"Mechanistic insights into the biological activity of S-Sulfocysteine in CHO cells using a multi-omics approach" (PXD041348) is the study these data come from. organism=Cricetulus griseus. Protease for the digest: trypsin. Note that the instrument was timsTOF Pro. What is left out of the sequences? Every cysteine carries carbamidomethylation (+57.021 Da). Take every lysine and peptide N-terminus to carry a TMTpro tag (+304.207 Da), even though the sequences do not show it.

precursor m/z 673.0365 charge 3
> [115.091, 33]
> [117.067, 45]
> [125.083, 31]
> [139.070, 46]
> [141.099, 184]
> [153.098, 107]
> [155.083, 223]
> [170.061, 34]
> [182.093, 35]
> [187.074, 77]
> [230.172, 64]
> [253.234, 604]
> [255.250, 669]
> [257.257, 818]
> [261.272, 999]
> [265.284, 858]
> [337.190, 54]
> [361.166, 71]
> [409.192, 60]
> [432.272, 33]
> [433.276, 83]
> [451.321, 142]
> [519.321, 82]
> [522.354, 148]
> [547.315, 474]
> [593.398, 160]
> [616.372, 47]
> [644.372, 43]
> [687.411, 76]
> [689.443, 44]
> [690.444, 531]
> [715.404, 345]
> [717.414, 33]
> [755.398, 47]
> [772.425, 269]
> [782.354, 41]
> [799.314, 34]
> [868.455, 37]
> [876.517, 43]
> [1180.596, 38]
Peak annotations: 451.321 = y1, 522.354 = y2, 593.398 = y3, 690.444 = y4, 876.517 = y6, 433.276 = b1, 547.315 = b2, 644.372 = b3, 715.404 = b4, 772.425 = b5, 755.398 = b5-NH3, 1180.596 = b11-H2O, 519.321 = a2, 616.372 = a3, 687.411 = a4
Assignment: QNPAGPGSGAGEPAAK, confident
Formula: C74[13C]14H143N21[15N]4O28
Monoisotopic mass: 2016.0885 Da
Error: -0.4 ppm
Intensity explained: 33%
Source protein: PRKC apoptosis WT1 regulator protein isoform X2 (Pawr, A0A8C2LVC2)
Taxon: Cricetulus griseus
Precursor neutral mass: 2016.088 Da